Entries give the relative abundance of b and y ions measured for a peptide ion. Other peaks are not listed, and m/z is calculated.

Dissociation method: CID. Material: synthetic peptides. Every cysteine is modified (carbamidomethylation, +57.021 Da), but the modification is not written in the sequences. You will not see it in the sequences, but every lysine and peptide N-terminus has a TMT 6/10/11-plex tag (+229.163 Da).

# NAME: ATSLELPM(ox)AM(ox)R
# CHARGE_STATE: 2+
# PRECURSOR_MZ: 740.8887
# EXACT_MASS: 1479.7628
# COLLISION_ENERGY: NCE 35
M/Z	Abund (%)	assignment
301.207	14	b1
402.255	14	b2
489.287	14	b3
602.371	29	b4
637.280	29	y5
731.414	100	b5
750.364	14	y6
844.498	100	b6
879.406	14	y7
1180.570	14	y10
$$$$

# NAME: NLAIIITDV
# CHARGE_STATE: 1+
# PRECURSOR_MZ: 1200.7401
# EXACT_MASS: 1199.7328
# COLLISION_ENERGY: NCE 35
M/Z	Abund (%)	assignment
344.213	3	b1
457.297	14	b2
528.334	40	b3
641.418	72	b4
754.502	100	b5
867.586	91	b6
968.634	42	b7
1083.661	85	b8
$$$$

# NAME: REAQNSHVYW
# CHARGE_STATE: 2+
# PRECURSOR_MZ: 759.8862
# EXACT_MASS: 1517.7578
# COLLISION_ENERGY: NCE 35
M/Z	Abund (%)	assignment
368.160	3	y2
386.271	3	b1
414.730	1	b5(2+)
458.246	4	b6(2+)
515.314	3	b2
526.775	100	b7(2+)
567.254	10	y9(2+)
576.310	97	b8(2+)
586.351	2	b3
604.288	3	y4
657.841	58	b9(2+)
691.320	1	y5
714.410	9	b4
828.453	5	b5
915.485	7	b6
1004.458	2	y8
1052.543	6	b7
1151.612	7	b8
$$$$

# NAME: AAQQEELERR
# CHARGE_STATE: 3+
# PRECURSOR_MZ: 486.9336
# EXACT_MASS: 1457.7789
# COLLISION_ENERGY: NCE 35
M/Z	Abund (%)	assignment
166.114	96	y2(2+)
175.119	40	y1
230.635	11	y3(2+)
287.177	40	y4(2+)
301.207	11	b1
331.220	11	y2
351.698	67	y5(2+)
372.244	46	b2
416.220	82	y6(2+)
460.263	16	y3
480.249	12	y7(2+)
500.303	47	b3
544.278	11	y8(2+)
573.347	100	y4
579.797	12	y9(2+)
628.362	39	b4
642.841	79	b9(2+)
702.389	5	y5
757.404	35	b5
831.432	2	y6
886.447	23	b6
999.531	5	b7
1128.573	63	b8
$$$$